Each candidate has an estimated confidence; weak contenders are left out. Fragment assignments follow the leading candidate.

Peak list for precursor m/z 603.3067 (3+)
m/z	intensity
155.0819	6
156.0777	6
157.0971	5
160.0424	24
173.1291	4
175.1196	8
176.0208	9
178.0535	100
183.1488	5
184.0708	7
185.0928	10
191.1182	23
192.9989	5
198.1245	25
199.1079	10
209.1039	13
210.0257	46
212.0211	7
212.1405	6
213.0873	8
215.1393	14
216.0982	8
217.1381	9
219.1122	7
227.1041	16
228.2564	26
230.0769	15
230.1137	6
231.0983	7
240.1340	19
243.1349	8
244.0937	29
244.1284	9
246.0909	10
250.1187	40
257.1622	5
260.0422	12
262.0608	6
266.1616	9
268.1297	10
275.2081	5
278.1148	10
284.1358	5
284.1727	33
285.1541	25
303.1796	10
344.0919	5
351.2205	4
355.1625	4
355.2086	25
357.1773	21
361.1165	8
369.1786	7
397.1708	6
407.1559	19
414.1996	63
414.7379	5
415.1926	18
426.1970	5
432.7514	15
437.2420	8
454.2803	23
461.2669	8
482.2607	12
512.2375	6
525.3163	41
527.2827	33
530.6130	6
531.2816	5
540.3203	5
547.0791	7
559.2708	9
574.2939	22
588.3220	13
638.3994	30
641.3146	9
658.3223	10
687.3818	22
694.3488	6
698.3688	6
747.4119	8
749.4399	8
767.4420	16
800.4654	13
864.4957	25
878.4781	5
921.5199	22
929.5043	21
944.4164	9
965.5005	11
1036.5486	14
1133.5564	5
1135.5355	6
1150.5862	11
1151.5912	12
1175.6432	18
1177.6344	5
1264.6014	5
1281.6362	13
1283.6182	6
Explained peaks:
- y2, 284.17
- y3, 355.21
- y4, 454.28
- y5, 525.32
- y6, 638.40
- y7, 767.44
- y8, 864.50
- y8^2, 432.75
- y9, 921.52
- y9^2, 461.27
- y10, 1036.55
- y11, 1150.59
- y12, 1281.64
- y12^2, 641.31
- b2, 285.15
- b3, 414.20
- b4, 527.28
- b5, 658.32
- b8, 944.42
- y2-H2O, 266.16
- y7-H2O, 749.44
- y11-NH3, 1133.56
- y12-NH3, 1264.60
- b2-NH3, 268.13
- b3-NH3, 397.17
- a2, 257.16
- int NEI, 357.18
- int MND, 361.12
- y11 13C, 1151.59
Best hit: [+57.0215]-LNEIMNDGPELAVAHK
P(correct): 70%
Measured neutral mass: 1806.898 Da

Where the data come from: Taxon: Temnothorax nylanderi. Enzymatic digestion was performed using trypsin. These are HCD spectra acquired on Q Exactive HF.